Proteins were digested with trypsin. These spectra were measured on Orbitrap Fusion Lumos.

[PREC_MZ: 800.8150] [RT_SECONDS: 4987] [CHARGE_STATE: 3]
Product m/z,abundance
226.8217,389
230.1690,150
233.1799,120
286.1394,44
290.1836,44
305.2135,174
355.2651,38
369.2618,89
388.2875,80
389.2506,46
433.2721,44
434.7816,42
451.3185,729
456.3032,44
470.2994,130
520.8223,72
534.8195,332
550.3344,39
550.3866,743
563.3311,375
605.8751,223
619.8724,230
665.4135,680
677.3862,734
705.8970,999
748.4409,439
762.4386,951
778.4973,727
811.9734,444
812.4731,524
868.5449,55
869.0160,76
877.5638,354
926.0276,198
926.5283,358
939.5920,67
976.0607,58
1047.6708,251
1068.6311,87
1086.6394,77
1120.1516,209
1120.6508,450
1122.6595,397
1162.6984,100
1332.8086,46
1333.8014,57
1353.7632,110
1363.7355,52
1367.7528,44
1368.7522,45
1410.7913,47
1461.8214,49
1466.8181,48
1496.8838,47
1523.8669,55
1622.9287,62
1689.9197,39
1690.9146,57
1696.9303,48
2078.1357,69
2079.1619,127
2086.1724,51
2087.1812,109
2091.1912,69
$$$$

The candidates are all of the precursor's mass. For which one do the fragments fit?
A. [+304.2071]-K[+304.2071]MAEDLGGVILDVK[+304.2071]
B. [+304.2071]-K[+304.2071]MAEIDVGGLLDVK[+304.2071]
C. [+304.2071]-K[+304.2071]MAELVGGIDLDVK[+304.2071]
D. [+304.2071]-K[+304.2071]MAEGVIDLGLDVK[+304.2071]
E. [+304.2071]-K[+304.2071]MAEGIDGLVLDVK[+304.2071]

E fits best. Matched b and y ions by option: 21 for A, 16 for B, 17 for C, 17 for D and 25 for E.

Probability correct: 99%
Ions assigned: 286.1394 (int. GID) | 305.2135 (intact tag) | 369.2618 (b1^2) | 434.7816 (b2^2) | 451.3185 (y1) | 470.2994 (b3^2) | 534.8195 (b4^2) | 550.3866 (y2) | 563.3311 (b5^2) | 619.8724 (b6^2) | 665.4135 (y3) | 677.3862 (b7^2) | 705.8970 (b8^2) | 762.4386 (b9^2) | 778.4973 (y4) | 811.9734 (b10^2) | 812.4731 (b10^2 M+1) | 877.5638 (y5) | 926.0276 (b12^2) | 926.5283 (b12^2 M+1) | 939.5920 (b3) | 1047.6708 (y7) | 1068.6311 (b4) | 1162.6984 (y8) | 1332.8086 (y10) | 1333.8014 (y10 M+1) | 1353.7632 (b7) | 1410.7913 (b8) | 1523.8669 (b9) | 1622.9287 (b10)